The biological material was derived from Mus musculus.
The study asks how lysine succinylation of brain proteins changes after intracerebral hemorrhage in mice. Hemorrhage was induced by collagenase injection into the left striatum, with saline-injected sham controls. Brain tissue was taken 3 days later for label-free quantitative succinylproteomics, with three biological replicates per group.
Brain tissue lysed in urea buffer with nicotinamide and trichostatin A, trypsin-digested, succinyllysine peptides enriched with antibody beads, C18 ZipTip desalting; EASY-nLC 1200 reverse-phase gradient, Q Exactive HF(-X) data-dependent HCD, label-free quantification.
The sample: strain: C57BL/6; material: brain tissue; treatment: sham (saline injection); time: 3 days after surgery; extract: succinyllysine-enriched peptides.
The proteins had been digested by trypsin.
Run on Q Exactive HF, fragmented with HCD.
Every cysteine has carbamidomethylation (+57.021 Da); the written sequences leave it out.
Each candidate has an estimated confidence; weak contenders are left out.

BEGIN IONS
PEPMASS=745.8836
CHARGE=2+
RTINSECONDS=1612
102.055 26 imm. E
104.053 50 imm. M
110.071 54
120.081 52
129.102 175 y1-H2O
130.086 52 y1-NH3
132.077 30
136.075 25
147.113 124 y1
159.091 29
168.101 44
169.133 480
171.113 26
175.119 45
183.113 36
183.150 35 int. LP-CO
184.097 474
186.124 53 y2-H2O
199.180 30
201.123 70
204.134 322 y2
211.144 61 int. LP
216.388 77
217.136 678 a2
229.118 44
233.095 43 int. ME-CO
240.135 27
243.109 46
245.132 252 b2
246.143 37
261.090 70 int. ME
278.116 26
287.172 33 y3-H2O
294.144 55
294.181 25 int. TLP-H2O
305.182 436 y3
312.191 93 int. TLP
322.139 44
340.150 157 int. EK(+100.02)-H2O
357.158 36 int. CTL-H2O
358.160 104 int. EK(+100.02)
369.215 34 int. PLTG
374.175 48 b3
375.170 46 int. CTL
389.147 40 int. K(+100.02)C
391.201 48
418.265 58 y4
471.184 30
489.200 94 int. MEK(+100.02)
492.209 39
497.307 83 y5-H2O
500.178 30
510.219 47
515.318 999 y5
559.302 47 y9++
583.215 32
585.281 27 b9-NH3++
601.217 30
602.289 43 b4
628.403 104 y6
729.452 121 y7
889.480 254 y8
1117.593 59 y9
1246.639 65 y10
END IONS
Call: IMEK(+100.02)CTLPLTGK, almost certain, 99%
Calculated mass: 1489.7520 Da
Precursor mass error: +0.4 ppm
Bonds covered: 10 of 11
Stretches of unproven order: I1-M2